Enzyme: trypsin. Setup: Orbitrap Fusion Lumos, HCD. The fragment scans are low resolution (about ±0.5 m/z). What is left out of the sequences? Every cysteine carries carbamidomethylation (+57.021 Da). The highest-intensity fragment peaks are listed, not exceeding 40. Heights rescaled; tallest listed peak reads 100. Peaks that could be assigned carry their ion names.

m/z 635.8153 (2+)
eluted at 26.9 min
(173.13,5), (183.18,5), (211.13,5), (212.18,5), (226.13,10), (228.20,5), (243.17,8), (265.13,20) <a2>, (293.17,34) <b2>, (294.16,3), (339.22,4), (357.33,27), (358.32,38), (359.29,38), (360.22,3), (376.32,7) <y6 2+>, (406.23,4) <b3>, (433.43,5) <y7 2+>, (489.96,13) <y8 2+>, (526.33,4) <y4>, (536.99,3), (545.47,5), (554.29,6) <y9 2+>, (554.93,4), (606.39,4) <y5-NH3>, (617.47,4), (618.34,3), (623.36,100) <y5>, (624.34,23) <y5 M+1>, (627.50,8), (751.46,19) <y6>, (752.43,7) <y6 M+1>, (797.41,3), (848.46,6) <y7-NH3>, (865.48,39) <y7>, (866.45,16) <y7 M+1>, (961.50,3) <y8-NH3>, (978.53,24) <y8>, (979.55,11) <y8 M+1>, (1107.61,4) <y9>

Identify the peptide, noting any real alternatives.
YEINKPYMGR [0.99]

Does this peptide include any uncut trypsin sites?
Zero.

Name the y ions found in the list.
y4, y5, y6, y7, y8 and y9.

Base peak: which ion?
The peak at m/z 623.36 belongs to y5, i.e. the last 5 residues (PYMGR), charge 1+.

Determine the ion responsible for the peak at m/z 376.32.
m/z 376.32: y6 2+, the last 6 residues (KPYMGR), charge 2+.